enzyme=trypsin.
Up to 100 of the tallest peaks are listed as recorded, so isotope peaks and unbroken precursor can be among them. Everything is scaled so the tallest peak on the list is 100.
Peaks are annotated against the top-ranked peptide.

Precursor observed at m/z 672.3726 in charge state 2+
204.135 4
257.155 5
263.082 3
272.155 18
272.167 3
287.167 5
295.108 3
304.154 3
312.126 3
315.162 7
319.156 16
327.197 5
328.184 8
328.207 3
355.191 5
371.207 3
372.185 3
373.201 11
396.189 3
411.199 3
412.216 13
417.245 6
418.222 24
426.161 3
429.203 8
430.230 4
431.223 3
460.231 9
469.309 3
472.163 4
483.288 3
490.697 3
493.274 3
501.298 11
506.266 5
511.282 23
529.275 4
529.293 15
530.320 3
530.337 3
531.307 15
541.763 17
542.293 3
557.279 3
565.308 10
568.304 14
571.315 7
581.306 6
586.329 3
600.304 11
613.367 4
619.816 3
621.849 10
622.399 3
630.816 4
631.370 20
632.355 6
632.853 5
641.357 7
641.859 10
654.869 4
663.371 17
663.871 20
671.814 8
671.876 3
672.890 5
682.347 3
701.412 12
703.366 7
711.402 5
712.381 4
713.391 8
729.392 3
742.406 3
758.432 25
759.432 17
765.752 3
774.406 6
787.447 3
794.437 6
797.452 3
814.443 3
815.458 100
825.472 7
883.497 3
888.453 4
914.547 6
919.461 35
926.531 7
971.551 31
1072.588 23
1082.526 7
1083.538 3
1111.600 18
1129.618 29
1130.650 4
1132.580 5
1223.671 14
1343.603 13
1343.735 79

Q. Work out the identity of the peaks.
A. 204.135 (y2), 319.156 (y3), 418.222 (y4), 531.307 (y5), 701.412 (y7), 758.432 (y8), 815.458 (y9), 914.547 (y10), 971.551 (y11), 1072.588 (y12), 1129.618 (y13), 565.308 (y13++), 621.849 (y14++), 272.155 (b3), 373.201 (b4), 430.230 (b5), 529.293 (b6), 586.329 (b7), 926.531 (b11), 371.207 (y8-NH3++), 797.452 (y9-H2O), 1111.600 (y13-H2O), 355.191 (b4-H2O), 412.216 (b5-H2O), 511.282 (b6-H2O), 568.304 (b7-H2O), 682.347 (b9-H2O), 501.298 (a6), 663.371 (parent-H2O++), 663.871 (parent-NH3++), 1343.735 (parent), 315.162 (internal GTGV), 328.184 (internal IVD), 759.432 (y8 M+1)

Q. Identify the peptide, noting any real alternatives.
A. TLGTGVGGGIIVDGK
Confidence: confident, 99%

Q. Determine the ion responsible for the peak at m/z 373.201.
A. The signal at m/z 373.201 corresponds to b4, namely the first 4 residues (TLGT), charge 1+.

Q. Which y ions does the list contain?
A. y2, y3, y4, y5, y7, y8, y9, y10, y11, y12, y13 and y14.